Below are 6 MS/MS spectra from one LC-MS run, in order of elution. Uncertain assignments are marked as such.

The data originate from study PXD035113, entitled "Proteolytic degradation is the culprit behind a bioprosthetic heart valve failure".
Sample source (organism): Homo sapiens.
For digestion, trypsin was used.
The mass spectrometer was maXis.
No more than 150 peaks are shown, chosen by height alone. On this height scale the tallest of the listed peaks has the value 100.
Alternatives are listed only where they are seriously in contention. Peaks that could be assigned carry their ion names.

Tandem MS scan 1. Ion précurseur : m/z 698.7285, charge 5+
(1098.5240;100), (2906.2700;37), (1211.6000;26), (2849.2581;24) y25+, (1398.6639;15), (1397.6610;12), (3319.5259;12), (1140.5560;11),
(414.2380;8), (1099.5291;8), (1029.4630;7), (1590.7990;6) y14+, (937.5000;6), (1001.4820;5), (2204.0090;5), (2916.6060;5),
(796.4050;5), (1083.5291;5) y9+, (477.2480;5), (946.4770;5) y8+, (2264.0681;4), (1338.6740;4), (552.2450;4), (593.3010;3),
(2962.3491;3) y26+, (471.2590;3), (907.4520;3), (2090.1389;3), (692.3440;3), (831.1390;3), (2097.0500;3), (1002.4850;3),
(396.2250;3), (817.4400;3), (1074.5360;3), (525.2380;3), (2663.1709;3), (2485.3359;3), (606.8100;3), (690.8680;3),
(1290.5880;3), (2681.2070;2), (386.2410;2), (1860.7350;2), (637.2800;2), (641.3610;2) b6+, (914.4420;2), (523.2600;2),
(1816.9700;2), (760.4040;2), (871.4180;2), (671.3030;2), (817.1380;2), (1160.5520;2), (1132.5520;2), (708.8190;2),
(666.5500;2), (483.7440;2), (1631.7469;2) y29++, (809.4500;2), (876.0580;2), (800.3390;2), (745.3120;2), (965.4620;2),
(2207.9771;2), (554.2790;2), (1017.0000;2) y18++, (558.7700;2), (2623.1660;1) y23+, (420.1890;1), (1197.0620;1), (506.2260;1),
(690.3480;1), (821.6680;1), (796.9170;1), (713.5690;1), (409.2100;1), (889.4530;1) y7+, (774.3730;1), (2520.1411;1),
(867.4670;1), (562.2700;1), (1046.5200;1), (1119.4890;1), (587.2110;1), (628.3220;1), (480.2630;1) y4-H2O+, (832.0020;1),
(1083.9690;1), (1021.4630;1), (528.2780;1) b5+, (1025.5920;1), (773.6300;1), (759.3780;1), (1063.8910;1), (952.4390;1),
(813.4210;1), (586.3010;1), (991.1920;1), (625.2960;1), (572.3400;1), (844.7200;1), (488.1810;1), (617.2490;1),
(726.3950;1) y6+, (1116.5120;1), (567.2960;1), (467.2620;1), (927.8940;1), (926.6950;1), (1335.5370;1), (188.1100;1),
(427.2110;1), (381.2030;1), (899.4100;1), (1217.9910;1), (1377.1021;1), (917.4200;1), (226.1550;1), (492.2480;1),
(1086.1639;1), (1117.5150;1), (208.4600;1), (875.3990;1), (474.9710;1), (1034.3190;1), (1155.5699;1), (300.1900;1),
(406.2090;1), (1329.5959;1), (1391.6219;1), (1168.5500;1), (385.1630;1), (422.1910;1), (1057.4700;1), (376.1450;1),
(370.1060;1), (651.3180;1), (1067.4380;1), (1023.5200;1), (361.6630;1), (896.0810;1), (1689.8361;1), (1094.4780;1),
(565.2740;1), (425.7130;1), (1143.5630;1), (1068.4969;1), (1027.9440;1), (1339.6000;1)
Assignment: (+57.02)-AVGDKLPEC(+57.02)EADDGC(+57.02)PKPPEIAHGYVEHSVR
Confidence: 15%
Also possible: AVGDK(+57.02)LPEC(+57.02)EADDGC(+57.02)PKPPEIAHGYVEHSVR (prob. 10%); AVGD(+57.02)KLPEC(+57.02)EADDGC(+57.02)PKPPEIAHGYVEHSVR (prob. 5%)
These differ only in where the modification sits.
Observed mass: 3488.606 Da

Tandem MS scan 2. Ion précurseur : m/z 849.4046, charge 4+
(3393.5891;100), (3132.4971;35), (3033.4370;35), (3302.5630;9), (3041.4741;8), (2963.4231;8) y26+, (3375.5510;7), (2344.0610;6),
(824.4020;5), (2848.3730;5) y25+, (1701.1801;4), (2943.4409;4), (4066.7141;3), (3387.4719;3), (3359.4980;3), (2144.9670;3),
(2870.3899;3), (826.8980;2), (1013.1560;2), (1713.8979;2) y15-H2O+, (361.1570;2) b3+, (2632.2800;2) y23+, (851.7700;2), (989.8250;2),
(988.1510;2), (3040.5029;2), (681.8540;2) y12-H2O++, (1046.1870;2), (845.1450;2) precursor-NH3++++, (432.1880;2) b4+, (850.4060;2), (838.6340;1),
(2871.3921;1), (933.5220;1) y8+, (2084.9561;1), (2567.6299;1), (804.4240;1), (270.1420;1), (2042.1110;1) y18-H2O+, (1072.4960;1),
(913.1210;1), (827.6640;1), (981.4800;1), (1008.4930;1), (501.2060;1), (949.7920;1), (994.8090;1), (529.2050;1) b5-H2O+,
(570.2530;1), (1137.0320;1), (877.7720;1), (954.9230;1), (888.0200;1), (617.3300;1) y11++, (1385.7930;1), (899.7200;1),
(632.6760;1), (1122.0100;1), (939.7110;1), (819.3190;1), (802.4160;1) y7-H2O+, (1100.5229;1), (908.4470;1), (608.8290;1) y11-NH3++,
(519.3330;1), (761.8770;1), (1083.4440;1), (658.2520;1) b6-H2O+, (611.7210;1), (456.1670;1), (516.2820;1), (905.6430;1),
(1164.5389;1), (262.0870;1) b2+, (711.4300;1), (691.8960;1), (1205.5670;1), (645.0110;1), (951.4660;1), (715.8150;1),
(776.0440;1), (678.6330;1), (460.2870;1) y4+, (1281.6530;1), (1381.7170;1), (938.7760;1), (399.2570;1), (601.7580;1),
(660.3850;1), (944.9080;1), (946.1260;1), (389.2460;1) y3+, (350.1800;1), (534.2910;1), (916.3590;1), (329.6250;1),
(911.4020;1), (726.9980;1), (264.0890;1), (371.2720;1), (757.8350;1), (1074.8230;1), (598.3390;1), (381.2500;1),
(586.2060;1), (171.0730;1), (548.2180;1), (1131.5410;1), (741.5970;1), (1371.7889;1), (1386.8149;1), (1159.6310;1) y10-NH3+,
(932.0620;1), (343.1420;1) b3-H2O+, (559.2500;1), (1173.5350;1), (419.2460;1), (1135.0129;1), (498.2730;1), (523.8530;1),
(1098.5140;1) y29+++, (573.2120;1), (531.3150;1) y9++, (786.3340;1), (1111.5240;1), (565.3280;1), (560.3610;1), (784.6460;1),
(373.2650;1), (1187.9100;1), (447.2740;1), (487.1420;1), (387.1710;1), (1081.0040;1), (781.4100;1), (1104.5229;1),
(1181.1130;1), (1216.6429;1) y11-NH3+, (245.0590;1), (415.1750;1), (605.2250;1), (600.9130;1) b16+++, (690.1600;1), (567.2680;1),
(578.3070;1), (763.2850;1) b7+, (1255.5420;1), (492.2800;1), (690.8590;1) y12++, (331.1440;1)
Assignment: TC(+57.02)VADESAEN(-17.03)C(+57.02)DKSLHTLFGDKLC(+57.02)TVATLR
Confidence: 30%
Observed mass: 3393.589 Da

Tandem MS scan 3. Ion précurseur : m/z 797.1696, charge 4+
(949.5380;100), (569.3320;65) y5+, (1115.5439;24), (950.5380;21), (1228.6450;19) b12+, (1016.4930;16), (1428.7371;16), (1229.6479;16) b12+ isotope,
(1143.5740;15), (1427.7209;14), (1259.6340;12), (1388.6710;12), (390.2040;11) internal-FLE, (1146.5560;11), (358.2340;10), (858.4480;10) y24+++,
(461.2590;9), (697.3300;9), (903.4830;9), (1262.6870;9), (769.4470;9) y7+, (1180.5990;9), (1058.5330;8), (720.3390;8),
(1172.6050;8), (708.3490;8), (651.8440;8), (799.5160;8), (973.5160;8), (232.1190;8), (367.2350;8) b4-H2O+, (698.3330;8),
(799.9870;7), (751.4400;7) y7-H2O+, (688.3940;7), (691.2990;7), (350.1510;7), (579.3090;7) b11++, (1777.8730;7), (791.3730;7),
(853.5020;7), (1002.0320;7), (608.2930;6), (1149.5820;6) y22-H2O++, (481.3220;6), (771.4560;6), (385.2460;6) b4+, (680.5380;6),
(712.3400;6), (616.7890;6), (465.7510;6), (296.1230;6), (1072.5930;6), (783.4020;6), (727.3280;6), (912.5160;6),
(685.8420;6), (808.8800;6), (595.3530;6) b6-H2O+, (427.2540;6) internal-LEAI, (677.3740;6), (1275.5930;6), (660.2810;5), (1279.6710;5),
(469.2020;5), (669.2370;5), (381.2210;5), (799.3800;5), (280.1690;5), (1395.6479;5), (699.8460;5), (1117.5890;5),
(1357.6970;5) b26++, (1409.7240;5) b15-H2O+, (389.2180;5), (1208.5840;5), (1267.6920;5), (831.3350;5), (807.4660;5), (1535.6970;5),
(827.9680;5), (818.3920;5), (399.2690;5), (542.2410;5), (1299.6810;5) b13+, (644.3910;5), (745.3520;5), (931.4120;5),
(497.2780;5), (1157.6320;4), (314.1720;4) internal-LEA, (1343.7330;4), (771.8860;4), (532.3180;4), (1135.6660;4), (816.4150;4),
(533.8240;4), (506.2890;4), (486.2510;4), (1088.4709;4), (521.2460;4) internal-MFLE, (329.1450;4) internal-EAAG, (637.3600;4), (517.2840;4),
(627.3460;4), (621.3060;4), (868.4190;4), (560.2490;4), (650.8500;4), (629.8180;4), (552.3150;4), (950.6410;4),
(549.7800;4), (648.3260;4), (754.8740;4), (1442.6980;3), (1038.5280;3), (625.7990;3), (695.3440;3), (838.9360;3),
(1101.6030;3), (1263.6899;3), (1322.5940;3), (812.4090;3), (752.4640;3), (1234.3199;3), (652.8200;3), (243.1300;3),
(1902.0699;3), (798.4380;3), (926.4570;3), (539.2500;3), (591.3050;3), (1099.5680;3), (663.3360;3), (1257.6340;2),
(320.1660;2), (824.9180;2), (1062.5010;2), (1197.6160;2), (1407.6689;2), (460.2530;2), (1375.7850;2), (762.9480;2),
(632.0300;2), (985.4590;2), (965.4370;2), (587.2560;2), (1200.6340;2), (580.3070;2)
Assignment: AVLTIDEKGTEAAGAMFLEAIPM(+57.02)SIPPEVK
Confidence: 15%
Also possible: AVLTIDEKGTEAAGAMFLE(+57.02)AIPMSIPPEVK (prob. 15%); AVLTIDEKGTEAAGAM(+57.02)FLEAIPMSIPPEVK (prob. 10%)
These differ only in where the modification sits.
Observed mass: 3184.649 Da

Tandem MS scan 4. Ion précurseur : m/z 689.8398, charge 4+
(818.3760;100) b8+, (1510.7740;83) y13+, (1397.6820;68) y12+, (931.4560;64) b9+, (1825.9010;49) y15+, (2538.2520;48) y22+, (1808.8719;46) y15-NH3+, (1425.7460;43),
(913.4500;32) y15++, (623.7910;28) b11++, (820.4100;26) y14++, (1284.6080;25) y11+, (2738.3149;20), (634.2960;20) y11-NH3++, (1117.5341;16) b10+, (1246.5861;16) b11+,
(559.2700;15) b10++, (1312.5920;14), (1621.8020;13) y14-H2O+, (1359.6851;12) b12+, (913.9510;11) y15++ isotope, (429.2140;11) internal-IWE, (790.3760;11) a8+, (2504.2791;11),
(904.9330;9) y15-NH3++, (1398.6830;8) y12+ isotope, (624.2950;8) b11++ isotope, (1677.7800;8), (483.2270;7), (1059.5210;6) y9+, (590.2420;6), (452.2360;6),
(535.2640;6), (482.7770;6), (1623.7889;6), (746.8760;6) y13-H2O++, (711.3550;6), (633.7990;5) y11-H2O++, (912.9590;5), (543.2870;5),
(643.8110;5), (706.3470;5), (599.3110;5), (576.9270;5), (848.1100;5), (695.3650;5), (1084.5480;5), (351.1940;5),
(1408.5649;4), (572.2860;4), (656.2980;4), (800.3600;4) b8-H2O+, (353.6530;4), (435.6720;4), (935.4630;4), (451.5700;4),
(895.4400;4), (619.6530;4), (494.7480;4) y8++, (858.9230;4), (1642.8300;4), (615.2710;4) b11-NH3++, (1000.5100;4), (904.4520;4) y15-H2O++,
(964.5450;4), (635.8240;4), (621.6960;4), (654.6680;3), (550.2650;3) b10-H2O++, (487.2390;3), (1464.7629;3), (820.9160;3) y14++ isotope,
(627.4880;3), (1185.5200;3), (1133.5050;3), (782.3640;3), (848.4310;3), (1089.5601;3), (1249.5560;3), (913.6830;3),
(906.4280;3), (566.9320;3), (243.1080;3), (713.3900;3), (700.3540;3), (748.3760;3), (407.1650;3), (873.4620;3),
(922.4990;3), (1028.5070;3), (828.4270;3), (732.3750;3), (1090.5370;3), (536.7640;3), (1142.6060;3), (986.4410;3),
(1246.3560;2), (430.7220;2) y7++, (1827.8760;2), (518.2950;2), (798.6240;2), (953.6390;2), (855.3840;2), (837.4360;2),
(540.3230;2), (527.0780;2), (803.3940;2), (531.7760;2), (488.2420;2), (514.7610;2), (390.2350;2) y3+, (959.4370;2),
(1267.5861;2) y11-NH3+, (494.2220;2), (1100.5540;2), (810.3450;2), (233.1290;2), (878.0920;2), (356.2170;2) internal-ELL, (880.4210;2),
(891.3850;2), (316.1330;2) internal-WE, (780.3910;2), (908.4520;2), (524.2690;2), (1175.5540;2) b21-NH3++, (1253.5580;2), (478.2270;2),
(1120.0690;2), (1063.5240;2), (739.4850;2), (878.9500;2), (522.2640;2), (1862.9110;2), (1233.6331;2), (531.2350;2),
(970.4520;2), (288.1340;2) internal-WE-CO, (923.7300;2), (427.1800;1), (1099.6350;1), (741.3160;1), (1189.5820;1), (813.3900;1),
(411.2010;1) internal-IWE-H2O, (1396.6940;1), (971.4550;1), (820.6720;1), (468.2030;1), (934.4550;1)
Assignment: SMGGKEDLIWELLN(-17.03)QAQEHFGKDK
Confidence: 20%
Also possible: SMGGKEDLIWELLNQ(-17.03)AQEHFGKDK (prob. 20%)
These differ only in where the modification sits.
Observed mass: 2755.330 Da

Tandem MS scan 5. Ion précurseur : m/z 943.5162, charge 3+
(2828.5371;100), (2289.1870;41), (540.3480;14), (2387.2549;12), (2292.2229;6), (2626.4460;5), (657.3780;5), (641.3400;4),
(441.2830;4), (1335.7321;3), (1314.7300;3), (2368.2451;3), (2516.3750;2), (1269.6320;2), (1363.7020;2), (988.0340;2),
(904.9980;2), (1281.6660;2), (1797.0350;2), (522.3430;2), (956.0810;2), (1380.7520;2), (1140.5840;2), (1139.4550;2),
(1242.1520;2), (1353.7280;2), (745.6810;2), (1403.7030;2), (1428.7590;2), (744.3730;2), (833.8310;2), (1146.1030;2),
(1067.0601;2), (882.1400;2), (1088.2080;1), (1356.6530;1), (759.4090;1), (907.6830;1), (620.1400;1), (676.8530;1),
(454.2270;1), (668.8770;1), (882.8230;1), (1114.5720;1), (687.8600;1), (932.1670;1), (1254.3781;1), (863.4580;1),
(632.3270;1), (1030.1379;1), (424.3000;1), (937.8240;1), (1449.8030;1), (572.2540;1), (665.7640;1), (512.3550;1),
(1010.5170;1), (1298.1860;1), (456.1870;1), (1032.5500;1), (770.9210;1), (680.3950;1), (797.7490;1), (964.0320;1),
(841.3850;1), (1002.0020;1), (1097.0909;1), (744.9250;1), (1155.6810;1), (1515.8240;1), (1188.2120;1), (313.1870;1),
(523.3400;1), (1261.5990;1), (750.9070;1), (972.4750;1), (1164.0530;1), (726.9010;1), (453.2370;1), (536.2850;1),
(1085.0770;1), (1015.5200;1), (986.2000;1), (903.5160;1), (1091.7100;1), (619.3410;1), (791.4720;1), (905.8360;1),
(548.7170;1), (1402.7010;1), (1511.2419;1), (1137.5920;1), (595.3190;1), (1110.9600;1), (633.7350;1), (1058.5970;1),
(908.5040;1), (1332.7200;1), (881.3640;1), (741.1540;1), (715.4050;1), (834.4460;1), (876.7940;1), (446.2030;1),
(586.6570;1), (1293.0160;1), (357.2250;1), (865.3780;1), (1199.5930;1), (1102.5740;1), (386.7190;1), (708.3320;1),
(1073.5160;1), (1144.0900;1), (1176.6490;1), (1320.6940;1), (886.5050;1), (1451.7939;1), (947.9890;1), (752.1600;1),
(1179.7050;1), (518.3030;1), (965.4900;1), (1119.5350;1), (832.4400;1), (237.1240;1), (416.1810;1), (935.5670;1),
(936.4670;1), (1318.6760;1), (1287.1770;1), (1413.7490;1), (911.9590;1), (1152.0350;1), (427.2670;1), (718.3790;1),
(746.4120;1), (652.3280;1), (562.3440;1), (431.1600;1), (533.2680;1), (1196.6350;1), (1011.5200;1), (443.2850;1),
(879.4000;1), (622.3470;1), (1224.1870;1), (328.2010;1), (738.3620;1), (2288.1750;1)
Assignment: not identified
Observed mass: 2827.527 Da

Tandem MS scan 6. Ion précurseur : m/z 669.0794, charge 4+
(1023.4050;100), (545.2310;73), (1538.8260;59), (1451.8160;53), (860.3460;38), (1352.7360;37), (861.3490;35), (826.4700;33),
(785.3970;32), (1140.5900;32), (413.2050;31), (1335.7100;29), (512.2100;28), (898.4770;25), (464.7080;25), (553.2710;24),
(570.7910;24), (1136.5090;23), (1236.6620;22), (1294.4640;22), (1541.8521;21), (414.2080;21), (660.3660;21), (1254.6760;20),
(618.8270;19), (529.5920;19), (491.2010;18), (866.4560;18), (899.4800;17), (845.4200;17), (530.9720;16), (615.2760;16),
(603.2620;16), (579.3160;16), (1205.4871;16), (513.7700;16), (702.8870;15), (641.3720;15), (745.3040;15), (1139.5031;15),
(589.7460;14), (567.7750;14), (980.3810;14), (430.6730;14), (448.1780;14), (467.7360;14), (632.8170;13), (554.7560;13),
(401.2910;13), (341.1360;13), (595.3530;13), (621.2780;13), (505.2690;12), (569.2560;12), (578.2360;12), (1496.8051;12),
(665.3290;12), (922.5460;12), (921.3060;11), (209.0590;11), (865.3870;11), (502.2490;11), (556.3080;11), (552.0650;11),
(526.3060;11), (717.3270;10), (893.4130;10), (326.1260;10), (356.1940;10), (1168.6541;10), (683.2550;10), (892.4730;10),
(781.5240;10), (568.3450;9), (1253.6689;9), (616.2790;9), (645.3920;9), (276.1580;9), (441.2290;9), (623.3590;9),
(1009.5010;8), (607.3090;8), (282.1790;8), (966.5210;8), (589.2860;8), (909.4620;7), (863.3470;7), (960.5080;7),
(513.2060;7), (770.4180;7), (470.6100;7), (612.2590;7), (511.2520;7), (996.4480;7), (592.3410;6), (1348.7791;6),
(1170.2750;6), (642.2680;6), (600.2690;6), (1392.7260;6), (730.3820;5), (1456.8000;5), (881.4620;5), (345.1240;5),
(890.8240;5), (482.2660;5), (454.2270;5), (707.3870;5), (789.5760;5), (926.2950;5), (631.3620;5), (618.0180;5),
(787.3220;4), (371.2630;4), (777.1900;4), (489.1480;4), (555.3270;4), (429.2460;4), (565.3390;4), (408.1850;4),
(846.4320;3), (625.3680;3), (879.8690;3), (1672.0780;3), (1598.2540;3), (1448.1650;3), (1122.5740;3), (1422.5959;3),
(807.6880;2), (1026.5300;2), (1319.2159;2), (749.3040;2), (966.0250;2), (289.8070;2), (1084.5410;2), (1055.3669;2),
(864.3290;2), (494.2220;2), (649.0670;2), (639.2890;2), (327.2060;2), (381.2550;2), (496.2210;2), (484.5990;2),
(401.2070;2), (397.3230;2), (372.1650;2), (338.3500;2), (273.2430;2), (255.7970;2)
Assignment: unknown
Observed mass: 2672.288 Da